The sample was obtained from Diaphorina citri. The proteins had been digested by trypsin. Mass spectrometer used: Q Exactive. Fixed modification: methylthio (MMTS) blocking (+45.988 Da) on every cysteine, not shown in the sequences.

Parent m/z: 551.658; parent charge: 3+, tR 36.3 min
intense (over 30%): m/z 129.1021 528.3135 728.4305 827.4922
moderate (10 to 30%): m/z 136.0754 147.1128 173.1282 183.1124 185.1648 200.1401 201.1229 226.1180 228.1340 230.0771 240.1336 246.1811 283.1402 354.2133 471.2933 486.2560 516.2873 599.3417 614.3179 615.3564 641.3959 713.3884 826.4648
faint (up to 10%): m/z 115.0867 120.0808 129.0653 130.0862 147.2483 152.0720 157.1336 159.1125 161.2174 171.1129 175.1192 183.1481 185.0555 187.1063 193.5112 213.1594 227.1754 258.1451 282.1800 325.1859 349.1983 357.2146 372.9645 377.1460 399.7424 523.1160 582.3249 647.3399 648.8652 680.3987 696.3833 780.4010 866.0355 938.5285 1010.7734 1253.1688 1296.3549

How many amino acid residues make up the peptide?
It has 15 residues.

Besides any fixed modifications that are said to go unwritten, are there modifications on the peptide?
Nope.

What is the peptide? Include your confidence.
VQKEEVLVSLGPQVK
Match probability: 0.99

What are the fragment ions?
y1-H2O+ 129.10
y1-NH3+ 130.09
y1+ 147.11
VS-CO internal 159.11
LG internal 171.11
SL-CO internal 173.13
SL-H2O internal 183.11
VL-CO internal 185.16
VS internal 187.11
a2+ 200.14
SL internal 201.12
VL internal 213.16
PQ internal 226.12
b2+ 228.13
KE-H2O internal 240.13
y2+ 246.18
KE internal 258.15
GPQ internal 283.14
PQV internal 325.19
y3-NH3+ 357.21
y4+ 471.29
KEEV internal 486.26
y5+ 528.31
b5+ 614.32
y6+ 641.40
b6+ 713.39
y7+ 728.43
b7+ 826.46
y8+ 827.49

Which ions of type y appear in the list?
y1, y2, y4, y5, y6, y7 and y8.

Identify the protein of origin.
40S ribosomal protein S14 (LOC103506688, Q0PXX5), residues 8 to 22.

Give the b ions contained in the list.
b2, b5, b6 and b7.